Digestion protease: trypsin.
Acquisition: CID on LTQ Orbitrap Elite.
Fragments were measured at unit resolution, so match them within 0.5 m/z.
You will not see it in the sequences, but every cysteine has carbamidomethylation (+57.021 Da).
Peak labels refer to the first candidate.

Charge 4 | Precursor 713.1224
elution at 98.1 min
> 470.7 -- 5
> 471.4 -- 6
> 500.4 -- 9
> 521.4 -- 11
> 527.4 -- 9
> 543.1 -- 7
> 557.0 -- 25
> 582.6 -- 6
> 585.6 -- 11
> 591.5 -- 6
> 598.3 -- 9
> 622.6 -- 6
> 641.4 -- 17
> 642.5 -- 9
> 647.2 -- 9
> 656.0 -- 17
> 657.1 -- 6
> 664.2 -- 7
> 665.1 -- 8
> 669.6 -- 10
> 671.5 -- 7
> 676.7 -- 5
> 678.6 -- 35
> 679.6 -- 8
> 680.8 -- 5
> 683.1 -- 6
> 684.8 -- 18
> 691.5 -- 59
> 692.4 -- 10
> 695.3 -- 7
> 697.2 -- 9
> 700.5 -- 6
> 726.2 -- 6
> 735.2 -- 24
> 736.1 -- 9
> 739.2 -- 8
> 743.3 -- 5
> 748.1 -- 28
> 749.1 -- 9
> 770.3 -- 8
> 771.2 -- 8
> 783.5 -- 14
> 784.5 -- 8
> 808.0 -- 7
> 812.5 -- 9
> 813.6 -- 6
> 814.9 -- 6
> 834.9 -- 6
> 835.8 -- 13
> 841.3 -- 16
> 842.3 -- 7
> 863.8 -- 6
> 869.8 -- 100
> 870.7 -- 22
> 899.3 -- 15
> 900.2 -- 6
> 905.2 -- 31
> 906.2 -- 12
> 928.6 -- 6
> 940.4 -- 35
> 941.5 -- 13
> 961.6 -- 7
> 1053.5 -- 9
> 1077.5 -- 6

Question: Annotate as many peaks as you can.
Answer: b9^2+ at 521.4; y10^2+ at 527.4; b10^2+ or b15^3+ at 557.0; y5 at 598.3; y12^2+ at 656.0; b12^2+ at 678.6; y13^2+ at 691.5; y6 at 697.2; b13^2+ at 735.2; y14^2+ at 748.1; b14^2+ at 770.3; y7 at 812.5; y7 M+1 at 813.6; b15^2+ at 834.9; y15^2+ at 841.3; y16^2+ or y24^3+ at 869.8; b16^2+ at 899.3; y17^2+ at 905.2; b8 at 928.6; y9 at 940.4; y9 M+1 at 941.5; y18^2+ at 961.6; y10 at 1053.5

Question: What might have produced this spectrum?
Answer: DKTDRIQALAGWIAEQIGADVNHATR
Assignment confidence: near certain, 99%
Other contenders: none found

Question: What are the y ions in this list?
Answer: y5, y6, y7, y9, y10, y12, y13, y14, y15, y17 and y18.

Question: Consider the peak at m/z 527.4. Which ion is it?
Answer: The ion observed at m/z 527.4 is y10^2+. It represents the last 10 residues (IGADVNHATR), charge 2+.

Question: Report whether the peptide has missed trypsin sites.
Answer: No cut occurred after K2 and R5, so the count is 2.